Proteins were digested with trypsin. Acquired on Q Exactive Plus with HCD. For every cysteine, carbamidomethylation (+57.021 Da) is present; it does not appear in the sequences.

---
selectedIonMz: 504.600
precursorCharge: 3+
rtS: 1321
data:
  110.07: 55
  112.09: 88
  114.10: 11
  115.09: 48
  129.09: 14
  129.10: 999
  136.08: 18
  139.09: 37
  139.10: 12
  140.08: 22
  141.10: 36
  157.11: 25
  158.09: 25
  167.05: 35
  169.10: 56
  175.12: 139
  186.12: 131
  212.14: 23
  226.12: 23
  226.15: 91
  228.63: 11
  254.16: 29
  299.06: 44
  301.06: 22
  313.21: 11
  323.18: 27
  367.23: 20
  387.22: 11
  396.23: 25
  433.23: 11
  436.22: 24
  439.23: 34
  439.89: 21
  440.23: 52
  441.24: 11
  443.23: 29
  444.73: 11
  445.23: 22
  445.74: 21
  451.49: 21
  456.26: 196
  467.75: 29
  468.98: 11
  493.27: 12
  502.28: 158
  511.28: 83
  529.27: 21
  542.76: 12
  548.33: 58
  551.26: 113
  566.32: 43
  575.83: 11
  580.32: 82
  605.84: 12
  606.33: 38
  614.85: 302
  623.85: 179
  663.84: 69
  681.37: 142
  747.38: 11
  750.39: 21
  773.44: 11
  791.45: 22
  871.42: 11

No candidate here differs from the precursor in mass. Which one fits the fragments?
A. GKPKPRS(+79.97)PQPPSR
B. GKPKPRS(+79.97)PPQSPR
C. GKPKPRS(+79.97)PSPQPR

A
Per candidate, the matched b and y ions number 7 for A, 5 for B and 5 for C.

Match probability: 0.99
What each peak is:
112.09 → imm(R-NH3)
157.11 → y_1-H2O
158.09 → y_1-NH3
169.10 → b_2-NH3
175.12 → y_1
186.12 → b_2
228.63 → y_4^2
367.23 → b_7-H3PO4^2
456.26 → y_4
502.28 → y_9-H3PO4^2
551.26 → y_9^2
566.32 → y_10-H3PO4^2
614.85 → y_11-H3PO4^2
663.84 → y_11^2
681.37 → y_6
750.39 → y_7-H3PO4